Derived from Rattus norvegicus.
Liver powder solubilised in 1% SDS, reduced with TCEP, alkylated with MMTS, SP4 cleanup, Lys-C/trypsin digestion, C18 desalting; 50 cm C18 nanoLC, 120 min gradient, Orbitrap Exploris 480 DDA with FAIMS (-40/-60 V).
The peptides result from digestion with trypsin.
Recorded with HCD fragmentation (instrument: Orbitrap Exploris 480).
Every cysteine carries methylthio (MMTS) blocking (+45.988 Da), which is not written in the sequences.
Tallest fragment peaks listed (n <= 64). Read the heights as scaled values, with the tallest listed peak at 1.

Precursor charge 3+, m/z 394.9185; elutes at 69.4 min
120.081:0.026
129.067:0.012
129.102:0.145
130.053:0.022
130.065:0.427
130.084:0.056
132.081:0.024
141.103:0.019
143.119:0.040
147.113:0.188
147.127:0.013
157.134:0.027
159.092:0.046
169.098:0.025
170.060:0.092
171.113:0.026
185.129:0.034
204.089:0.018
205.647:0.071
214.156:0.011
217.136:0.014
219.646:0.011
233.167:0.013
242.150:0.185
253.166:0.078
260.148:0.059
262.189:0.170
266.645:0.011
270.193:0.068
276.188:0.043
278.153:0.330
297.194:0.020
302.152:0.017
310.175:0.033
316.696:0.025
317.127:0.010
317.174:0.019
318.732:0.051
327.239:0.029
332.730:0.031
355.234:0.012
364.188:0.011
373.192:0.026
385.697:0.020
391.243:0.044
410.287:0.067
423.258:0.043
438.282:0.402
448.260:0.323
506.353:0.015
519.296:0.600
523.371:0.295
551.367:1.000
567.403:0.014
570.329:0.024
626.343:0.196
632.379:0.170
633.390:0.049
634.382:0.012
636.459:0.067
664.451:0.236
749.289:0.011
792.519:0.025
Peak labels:
m/z 147.113: y1
m/z 278.153: y2
m/z 391.243: y3
m/z 448.260: y4
m/z 519.296: y5
m/z 260.148: y5++
m/z 632.379: y6
m/z 316.696: y6++
m/z 270.193: b2
m/z 438.282: b4
m/z 219.646: b4++
m/z 551.367: b5
m/z 276.188: b5++
m/z 664.451: b6
m/z 332.730: b6++
m/z 792.519: b8
m/z 129.102: y1-H2O
m/z 130.084: y1-NH3
m/z 253.166: b2-NH3
m/z 410.287: a4
m/z 523.371: a5
m/z 636.459: a6
m/z 129.067: int AG
m/z 141.103: int PA-CO
m/z 143.119: int GI-CO
m/z 157.134: int AL-CO
m/z 169.098: int PA
m/z 171.113: int GI
m/z 185.129: int AL
m/z 242.150: int LAG
m/z 302.152: int GIM
m/z 355.234: int LLAG
m/z 373.192: int AGIM
Putative peptide: LRPALLAGIMK
Estimated probability: 99%
Modified residues: none
Chemical formula: C54H99N15O12S
Monoisotopic mass: 1181.7318 Da
Mass error: +1.5 ppm
Matched intensity: 76%
Backbone bonds with an ion: 8 of 10
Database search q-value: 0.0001
Organism: Rattus norvegicus
Precursor neutral mass: 1181.734 Da
Order taken from the database: L1-R2, P3-A4